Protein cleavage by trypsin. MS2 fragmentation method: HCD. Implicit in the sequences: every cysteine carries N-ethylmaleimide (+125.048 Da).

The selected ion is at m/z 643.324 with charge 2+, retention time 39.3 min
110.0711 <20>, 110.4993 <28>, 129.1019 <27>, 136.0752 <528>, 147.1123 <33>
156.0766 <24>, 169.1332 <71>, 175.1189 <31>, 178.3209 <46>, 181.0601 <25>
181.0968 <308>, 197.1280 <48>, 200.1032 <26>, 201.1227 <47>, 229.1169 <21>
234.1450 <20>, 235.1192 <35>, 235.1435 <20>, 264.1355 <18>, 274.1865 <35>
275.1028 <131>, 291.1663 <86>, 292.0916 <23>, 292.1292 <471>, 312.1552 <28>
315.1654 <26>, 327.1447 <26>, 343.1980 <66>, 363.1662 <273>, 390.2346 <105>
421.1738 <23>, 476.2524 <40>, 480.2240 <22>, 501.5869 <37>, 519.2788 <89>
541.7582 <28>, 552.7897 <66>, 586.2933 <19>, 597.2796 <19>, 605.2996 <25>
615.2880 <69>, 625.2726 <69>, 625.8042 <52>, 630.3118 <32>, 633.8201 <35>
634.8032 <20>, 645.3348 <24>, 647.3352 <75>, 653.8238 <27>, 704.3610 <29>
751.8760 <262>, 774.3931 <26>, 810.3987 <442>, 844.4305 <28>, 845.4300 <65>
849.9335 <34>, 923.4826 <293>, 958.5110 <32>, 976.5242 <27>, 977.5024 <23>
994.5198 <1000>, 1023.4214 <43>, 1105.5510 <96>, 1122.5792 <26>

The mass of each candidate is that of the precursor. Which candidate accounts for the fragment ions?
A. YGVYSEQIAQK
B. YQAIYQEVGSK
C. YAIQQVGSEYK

The answer is B. Matched ions (b and y): 2 for A, 13 for B and 4 for C.

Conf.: 99%
Peaks accounted for: 129.1019 [y1-H2O], 136.0752 [imm Y], 147.1123 [y1], 200.1032 [int(QA)], 201.1227 [int(EV-CO)], 229.1169 [int(EV)], 234.1450 [y2], 264.1355 [a2], 275.1028 [b2-NH3], 291.1663 [y3], 292.1292 [b2], 315.1654 [y6-H2O^2+], 363.1662 [b3], 390.2346 [y4], 421.1738 [int(YQE)], 476.2524 [b4], 519.2788 [y5], 552.7897 [y10-H2O^2+], 630.3118 [y6-NH3], 647.3352 [y6], 810.3987 [y7], 923.4826 [y8], 977.5024 [y9-NH3], 994.5198 [y9], 1105.5510 [y10-NH3], 1122.5792 [y10]